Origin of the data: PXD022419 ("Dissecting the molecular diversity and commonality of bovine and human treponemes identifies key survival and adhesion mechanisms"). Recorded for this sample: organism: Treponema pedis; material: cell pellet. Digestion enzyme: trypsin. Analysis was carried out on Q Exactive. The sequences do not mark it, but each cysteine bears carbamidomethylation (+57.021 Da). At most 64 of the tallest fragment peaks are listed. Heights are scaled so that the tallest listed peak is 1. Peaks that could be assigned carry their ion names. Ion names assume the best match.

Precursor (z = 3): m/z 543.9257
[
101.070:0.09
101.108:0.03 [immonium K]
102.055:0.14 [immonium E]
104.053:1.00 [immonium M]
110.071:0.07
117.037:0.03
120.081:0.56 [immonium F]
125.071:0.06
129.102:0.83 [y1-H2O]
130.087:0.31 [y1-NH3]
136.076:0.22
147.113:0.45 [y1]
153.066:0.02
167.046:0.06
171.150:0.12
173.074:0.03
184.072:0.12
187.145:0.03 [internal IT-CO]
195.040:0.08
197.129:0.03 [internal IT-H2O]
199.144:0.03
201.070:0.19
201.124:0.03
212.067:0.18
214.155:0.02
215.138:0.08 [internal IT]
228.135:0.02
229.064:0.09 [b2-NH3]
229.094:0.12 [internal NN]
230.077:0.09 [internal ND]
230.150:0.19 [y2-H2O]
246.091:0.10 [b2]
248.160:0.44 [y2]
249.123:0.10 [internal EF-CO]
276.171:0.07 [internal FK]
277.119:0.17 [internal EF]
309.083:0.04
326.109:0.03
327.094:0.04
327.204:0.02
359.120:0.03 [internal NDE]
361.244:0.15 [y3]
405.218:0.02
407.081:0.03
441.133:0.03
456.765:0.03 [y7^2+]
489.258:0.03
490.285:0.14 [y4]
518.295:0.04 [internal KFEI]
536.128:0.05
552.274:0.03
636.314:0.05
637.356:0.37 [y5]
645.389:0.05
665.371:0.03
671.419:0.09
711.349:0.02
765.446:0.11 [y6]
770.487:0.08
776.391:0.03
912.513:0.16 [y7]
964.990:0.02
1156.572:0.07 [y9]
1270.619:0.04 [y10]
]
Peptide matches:
1) MNNNDEFKFEITK | high, 99%
Modified residues: none
Calculated mass: 1628.7505 Da
Error: +2.9 ppm
Share of listed intensity explained: 74%
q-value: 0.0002
Stretches of unproven order: M1-N2, D5-E6